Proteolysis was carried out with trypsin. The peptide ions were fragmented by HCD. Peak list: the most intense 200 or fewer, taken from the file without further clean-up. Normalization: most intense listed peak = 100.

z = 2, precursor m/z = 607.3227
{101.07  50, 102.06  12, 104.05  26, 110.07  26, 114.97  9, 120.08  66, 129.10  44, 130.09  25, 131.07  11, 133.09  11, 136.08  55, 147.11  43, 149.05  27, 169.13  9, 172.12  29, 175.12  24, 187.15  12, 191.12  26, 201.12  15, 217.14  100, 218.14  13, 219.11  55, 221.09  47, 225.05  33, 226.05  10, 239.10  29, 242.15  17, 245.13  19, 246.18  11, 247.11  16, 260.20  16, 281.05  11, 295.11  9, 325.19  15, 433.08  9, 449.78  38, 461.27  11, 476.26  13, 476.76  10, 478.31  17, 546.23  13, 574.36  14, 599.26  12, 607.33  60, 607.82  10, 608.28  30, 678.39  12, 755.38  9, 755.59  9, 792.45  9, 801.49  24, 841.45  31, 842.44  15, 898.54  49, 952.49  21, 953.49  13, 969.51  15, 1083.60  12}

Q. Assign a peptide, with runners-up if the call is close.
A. MLQYAEAFIK [0.99]

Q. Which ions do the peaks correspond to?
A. {"147.11": "y1", "260.20": "y2", "478.31": "y4", "678.39": "y6", "841.45": "y7", "969.51": "y8", "245.13": "b2", "129.10": "y1-H2O", "130.09": "y1-NH3", "952.49": "y8-NH3", "217.14": "a2", "607.33": "parent^2", "101.07": "immonium Q", "102.06": "immonium E", "104.05": "immonium M", "120.08": "immonium F", "136.08": "immonium Y", "953.49": "y8-NH3 iso1"}

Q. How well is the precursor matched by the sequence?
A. Computed m/z 607.3179, giving +7.9 ppm error.

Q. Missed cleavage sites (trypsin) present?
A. Missed cleavages: none.

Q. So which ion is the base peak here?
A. m/z 217.14, ion a2, the first 2 residues (ML), charge 1+, minus CO.